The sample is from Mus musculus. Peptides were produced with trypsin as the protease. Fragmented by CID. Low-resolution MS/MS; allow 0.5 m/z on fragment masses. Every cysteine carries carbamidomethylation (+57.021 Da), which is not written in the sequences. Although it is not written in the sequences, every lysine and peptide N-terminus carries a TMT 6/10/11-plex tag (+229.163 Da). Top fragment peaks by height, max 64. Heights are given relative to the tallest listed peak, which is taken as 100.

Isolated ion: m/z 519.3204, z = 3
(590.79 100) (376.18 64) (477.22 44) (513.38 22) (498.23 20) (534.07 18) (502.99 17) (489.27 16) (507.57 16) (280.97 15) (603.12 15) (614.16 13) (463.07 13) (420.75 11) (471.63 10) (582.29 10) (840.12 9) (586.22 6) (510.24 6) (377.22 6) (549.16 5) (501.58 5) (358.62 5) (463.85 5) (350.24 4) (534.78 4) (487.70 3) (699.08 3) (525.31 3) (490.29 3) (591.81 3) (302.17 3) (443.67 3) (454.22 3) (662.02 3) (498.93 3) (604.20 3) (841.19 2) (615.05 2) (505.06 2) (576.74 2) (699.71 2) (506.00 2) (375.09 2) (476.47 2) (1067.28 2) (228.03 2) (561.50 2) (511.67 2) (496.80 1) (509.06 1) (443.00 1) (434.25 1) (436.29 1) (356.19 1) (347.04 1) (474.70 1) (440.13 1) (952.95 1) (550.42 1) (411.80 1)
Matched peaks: y1 +K (376.18), y2 +L (489.27), y3 +N (603.12), y3^2+ (302.17), y4^2+ +L (358.62), y6^2+ +PE (471.63), b4 (614.16), b6 +PE (840.12), b6^2+ (420.75), b7^2+ +L (477.22), b8 +N (1067.28), b8^2+ (534.07), b9^2+ +L (590.79), b8-18^2+ (525.31), y6-17^2+ or y6-18^2+ (463.07), b9-18^2+ or b9-17^2+ (582.29), precursor-18^3+ (513.38), y1 isotope (377.22), y2 isotope (490.29), y3 isotope (604.20), b4 isotope (615.05), b6 isotope (841.19)
Assignment: ISPSPELNLK [very high, 99%]
Mods: only the fixed ones | Molecular formula: C65[13C]8H124N14[15N]2O20 | Theoretical neutral mass: 1554.9387 Da | Backbone bonds with an ion: 5 of 9 | Observed mass: 1554.939 Da | Residues whose order the peaks leave open: I1-S4, P5-E6